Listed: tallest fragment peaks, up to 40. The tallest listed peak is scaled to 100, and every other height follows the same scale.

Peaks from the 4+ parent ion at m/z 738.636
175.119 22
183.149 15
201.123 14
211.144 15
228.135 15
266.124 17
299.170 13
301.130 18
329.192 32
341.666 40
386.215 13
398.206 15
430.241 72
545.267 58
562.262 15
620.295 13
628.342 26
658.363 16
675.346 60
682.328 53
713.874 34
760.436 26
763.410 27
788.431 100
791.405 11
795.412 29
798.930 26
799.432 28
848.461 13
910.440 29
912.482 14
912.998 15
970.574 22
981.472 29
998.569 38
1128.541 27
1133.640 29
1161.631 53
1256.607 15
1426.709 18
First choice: REEFLIPIYHQVAVQFADLHDTPGR (99%)
From protein: Acetyl-CoA carboxylase 1 (ACACA, Q13085)
Location: 2171-2195
Observed mass: 2950.515 Da
Termini: one end was not made by the enzyme
Order taken from the database: R1-F4, P7-I8, H10-Q11, P23-G24
Matched peaks: b6 = 788.431; y4 = 430.241; b5 = 675.346; y5 = 545.267; b9 = 1161.631; y6 = 682.328; y6++ = 341.666; b8 = 998.569; b11++ = 713.874; y3 = 329.192; y7 = 795.412; y8 = 910.440; a9 = 1133.640; y9 = 981.472; b13++ 13C = 799.432; y10 = 1128.541; b12++ = 763.410; a6 = 760.436; b13++ = 798.930; y1 = 175.119; a8 = 970.574; internal-YH = 301.130; y13 = 1426.709; internal-HQ = 266.124; internal-QV = 228.135; b4 = 562.262; internal-IP = 211.144; y7++ = 398.206; internal-IP-CO = 183.149; y11 = 1256.607; b14++ = 848.461; internal-QVA = 299.170; y11-NH3++ = 620.295

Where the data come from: Source organism: Homo sapiens. Recorded for this sample: strain: A549; material: cells; extract: streptavidin pull-down of biotinylated proteins. Protease used: trypsin. Instrument used: Q Exactive HF. Fragmentation used: HCD.